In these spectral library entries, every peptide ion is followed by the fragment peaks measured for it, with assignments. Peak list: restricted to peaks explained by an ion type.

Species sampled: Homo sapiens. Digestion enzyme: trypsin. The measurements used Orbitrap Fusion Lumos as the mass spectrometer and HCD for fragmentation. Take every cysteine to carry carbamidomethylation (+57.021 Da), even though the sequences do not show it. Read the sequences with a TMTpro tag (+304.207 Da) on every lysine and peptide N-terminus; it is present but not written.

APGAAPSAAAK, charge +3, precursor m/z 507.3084
#1 {115.087, 2} = int. AA-CO
#2 {143.082, 2} = int. AA
#3 {157.097, 10} = int. PS-CO
#4 {167.082, 19} = int. PS-H2O
#5 {169.097, 1} = int. AP
#6 {185.092, 11} = int. PS
#7 {238.119, 27} = int. APS-H2O
#8 {256.129, 14} = int. APS
#9 {261.682, 1} = y2++
#10 {297.156, 2} = int. PGAA
#11 {305.215, 5} = intact tag
#12 {327.167, 9} = int. AAPS
#13 {348.257, 4} = a1+
#14 {376.252, 45} = b1+
#15 {398.203, 2} = int. PSAAA
#16 {424.762, 9} = y6++
#17 {451.321, 44} = y1+
#18 {522.358, 55} = y2+
#19 {530.326, 18} = b3+
#20 {573.368, 9} = a4+
#21 {593.395, 38} = y3+
#22 {601.363, 63} = b4+
#23 {644.406, 8} = a5+
#24 {664.432, 17} = y4+
#25 {672.400, 100} = b5+
#26 {733.453, 2} = y5-H2O+
#27 {751.464, 18} = y5+
#28 {838.475, 2} = b7-H2O+
#29 {848.516, 7} = y6+
#30 {856.489, 1} = b7+
Confidence in the match: near certain, 99%

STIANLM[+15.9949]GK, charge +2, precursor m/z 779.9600
#1 {305.214, 8} = intact tag
#2 {392.246, 7} = b1+
#3 {451.320, 7} = y1+
#4 {493.294, 11} = b2+
#5 {508.342, 9} = y2+
#6 {578.382, 4} = a3+
#7 {591.379, 8} = y3-CH4SO+
#8 {606.378, 8} = b3+
#9 {655.376, 5} = y3+
#10 {677.416, 9} = b4+
#11 {704.462, 4} = y4-CH4SO+
#12 {747.960, 100} = p-CH4SO++
#13 {763.460, 4} = a5+
#14 {768.461, 3} = y4+
#15 {771.445, 3} = p-NH3++
#16 {791.458, 13} = b5+
#17 {818.504, 5} = y5-CH4SO+
#18 {876.549, 5} = a6+
#19 {882.506, 3} = y5+
#20 {889.543, 10} = y6-CH4SO+
#21 {904.542, 12} = b6+
#22 {953.541, 4} = y6+
#23 {987.581, 3} = b7-CH4SO+
#24 {1002.627, 2} = y7-CH4SO+
#25 {1103.675, 4} = y8-CH4SO+
#26 {1108.599, 2} = b8+
Confidence in the match: near certain, 99%

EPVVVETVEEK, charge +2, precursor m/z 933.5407
#1 {197.128, 4} = int. PV
#2 {296.197, 6} = int. PVV
#3 {305.214, 13} = intact tag
#4 {395.265, 5} = int. PVVV
#5 {406.263, 16} = a1+
#6 {434.257, 100} = b1+
#7 {451.320, 32} = y1+
#8 {524.307, 4} = int. PVVVE
#9 {531.310, 5} = b2+
#10 {580.363, 17} = y2+
#11 {602.384, 9} = a3+
#12 {625.355, 5} = int. PVVVET
#13 {630.378, 26} = b3+
#14 {691.396, 3} = y3-H2O+
#15 {701.453, 4} = a4+
#16 {709.406, 20} = y3+
#17 {729.447, 28} = b4+
#18 {808.473, 11} = y4+
#19 {828.515, 21} = b5+
#20 {909.521, 19} = y5+
#21 {924.534, 6} = p-H2O++
#22 {957.557, 15} = b6+
#23 {1020.555, 5} = y6-H2O+
#24 {1038.563, 24} = y6+
#25 {1040.597, 4} = b7-H2O+
#26 {1058.605, 8} = b7+
#27 {1137.632, 21} = y7+
#28 {1139.663, 8} = b8-H2O+
#29 {1157.674, 6} = b8+
#30 {1236.700, 17} = y8+
#31 {1286.716, 11} = b9+
#32 {1414.808, 3} = y10-H2O+
#33 {1415.758, 9} = b10+
#34 {1432.820, 53} = y10+
Confidence in the match: near certain, 99%

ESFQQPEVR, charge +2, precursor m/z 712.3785
#1 {158.092, 6} = y1-NH3+
#2 {175.119, 64} = y1+
#3 {257.161, 15} = y2-NH3+
#4 {274.187, 100} = y2+
#5 {305.214, 10} = intact tag
#6 {406.262, 14} = a1+
#7 {434.257, 35} = b1+
#8 {483.256, 26} = y4-NH3+
#9 {500.282, 33} = y4+
#10 {521.289, 15} = b2+
#11 {668.357, 20} = b3+
#12 {796.415, 23} = b4+
#13 {924.473, 39} = b5+
#14 {990.500, 19} = y8+
#15 {1150.564, 10} = b7+
Confidence in the match: near certain, 99%